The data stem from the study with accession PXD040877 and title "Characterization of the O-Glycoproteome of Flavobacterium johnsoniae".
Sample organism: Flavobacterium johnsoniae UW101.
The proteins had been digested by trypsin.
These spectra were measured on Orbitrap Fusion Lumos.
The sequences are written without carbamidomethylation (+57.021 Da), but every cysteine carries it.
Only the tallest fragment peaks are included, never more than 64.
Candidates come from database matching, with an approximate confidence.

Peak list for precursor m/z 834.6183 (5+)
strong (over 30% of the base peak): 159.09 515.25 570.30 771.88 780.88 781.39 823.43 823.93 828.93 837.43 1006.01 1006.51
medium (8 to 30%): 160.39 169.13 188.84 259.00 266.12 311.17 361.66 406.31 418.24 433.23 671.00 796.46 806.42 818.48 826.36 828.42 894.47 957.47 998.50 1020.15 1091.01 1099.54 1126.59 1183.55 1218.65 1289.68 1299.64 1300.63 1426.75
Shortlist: {"SVGRDGKPVNYQTGTIIWGEPGTNSQHAFFQLIHQGTK": "90%"}
Formula: C186H282N54O56 | Monoisotopic mass: 4168.0879 Da | Precursor mass error: -7.8 ppm | Backbone bonds with an ion: 11 of 37 | Taxon: Flavobacterium johnsoniae | Measured neutral mass: 4168.055 Da | Stretches of unproven order: S1-D5, G6-T15, I17-E20, G22-Q26, F29-Q31, Q35-K38
What each peak is: 159.09 [imm(W)]; 266.12 [internal QH]; 311.17 [internal PVN]; 433.23 [y4]; 515.25 [b5]; 570.30 [y5]; 671.00 [y18+++]; 771.88 [b15-H2O++]; 780.88 [b15++]; 781.39 [b15++ iso1]; 796.46 [y7]; 828.42 [b16-H2O++]; 828.93 [b16-NH3++]; 837.43 [b16++]; 957.47 [y17++]; 1006.01 [y18++]; 1006.51 [b19-H2O++]; 1183.55 [y21-NH3++]; 1218.65 [y10]; 1289.68 [y11]; 1299.64 [b25-NH3++]; 1426.75 [y12]